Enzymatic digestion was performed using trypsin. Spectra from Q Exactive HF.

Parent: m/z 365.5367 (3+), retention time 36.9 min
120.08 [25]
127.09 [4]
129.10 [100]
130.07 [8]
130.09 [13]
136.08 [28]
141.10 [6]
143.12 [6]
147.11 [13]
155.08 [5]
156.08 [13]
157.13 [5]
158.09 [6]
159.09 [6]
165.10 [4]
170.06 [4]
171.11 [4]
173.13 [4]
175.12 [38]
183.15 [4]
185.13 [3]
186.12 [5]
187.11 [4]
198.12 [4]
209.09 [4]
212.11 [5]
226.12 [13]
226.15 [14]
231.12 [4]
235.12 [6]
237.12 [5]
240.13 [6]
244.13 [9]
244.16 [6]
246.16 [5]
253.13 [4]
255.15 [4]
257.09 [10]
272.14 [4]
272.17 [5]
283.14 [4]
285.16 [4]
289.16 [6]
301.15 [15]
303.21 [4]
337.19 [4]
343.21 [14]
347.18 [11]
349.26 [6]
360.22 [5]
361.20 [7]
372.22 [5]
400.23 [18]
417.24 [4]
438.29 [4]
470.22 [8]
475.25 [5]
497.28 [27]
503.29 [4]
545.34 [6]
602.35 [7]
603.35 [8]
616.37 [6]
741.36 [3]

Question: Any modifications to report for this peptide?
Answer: None.

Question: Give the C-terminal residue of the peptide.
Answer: Arginine (R)

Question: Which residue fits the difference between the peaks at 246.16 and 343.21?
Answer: Observed 97.05, residue mass 97.05, matched to proline (P).

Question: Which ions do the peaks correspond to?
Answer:
| m/z | ion |
|---|---|
| 175.12 | y1 |
| 246.16 | y2 |
| 343.21 | y3 |
| 400.23 | y4 |
| 497.28 | y5 |
| 741.36 | y7 |
| 226.15 | b2 |
| 158.09 | y1-NH3 |
| 226.12 | internal GPA |
| 470.22 | internal PKED |

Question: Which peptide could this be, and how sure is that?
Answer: KPKEDPGPAR, very high

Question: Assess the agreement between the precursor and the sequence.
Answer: The error is +0.2 ppm, given a calculated m/z of 365.5366.

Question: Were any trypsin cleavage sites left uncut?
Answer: 1 in total, after K3.